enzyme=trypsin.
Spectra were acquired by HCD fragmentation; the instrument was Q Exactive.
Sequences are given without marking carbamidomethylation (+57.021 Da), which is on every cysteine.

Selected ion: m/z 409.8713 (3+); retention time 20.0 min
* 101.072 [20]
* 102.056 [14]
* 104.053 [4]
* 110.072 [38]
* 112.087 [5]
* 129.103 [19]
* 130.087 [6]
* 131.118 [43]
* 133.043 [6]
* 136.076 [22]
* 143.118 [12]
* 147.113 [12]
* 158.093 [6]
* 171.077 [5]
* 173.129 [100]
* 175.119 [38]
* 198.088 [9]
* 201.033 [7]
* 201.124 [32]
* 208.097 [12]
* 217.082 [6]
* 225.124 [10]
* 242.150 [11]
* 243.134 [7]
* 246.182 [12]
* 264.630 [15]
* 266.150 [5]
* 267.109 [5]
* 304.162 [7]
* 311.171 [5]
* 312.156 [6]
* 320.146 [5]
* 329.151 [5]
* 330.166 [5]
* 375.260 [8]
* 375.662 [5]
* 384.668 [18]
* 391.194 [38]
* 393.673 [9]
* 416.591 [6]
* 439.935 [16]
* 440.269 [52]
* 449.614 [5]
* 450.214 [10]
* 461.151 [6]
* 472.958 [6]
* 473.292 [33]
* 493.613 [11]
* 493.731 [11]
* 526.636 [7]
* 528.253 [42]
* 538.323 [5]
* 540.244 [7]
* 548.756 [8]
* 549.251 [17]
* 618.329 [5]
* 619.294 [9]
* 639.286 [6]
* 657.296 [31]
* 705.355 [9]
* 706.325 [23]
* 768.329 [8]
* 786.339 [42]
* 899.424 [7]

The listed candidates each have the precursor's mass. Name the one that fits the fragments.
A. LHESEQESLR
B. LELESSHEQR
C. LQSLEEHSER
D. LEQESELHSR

Option: C; peptide: LQSLEEHSER. Compare the matched b and y ions: 1 for A, 2 for B, 13 for C and 2 for D.

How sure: 99%
What each peak is: 175.119 [y1], 304.162 [y2], 391.194 [y3], 528.253 [y4], 264.630 [y4(2+)], 657.296 [y5], 329.151 [y5(2+)], 786.339 [y6], 393.673 [y6(2+)], 899.424 [y7], 450.214 [y7(2+)], 493.731 [y8(2+)], 242.150 [b2], 158.093 [y1-17], 639.286 [y5-18], 320.146 [y5-18(2+)], 768.329 [y6-18], 384.668 [y6-18(2+)], 548.756 [y9-18(2+)], 549.251 [y9-17(2+)], 225.124 [b2-17], 311.171 [b3-18], 312.156 [b3-17], 173.129 [SL-28 internal], 201.124 [SL internal], 217.082 [SE internal], 243.134 [LE internal], 267.109 [EH internal], 330.166 [SLE internal], 101.072 [Q immonium], 102.056 [E immonium], 110.072 [H immonium], 112.087 [R-17 immonium]